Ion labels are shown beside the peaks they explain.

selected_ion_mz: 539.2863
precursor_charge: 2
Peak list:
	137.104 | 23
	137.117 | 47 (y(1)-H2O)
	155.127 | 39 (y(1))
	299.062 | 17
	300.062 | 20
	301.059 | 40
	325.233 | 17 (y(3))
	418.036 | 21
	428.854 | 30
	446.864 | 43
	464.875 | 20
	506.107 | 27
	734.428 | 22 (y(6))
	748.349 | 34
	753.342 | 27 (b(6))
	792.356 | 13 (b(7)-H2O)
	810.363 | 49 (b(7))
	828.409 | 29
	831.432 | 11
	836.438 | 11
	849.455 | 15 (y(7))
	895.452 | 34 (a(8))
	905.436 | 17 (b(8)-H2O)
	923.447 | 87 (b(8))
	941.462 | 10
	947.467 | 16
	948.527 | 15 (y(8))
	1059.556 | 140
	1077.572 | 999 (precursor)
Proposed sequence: EVDR[+10.0083]NEGLK[+8.0142]
Probability correct: 0.99
Mods: a heavy SILAC label on R4 and a heavy SILAC label on K9; Elemental formula: C31[13C]12H74N8[15N]6O17; Calculated monoisotopic mass: 1076.5581 Da; Matched intensity: 74%; From protein: Ras-related protein Rab-18 (RAB18, Q9NP72); Protein positions: 130-138; Precursor neutral mass: 1076.558 Da

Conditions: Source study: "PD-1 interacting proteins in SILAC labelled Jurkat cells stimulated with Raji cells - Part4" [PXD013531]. Sample: Homo sapiens. Sample details: strain: Jurkat T cells with heavy-labelled Raji B cells; material: PD-1-OST affinity-purified complexes from cell lysate; extract: Strep-Tactin affinity purification. The digesting enzyme was trypsin. Spectra from Orbitrap Fusion Lumos. Fragment peaks have been charge-reduced to 1+ wherever their charge could be determined.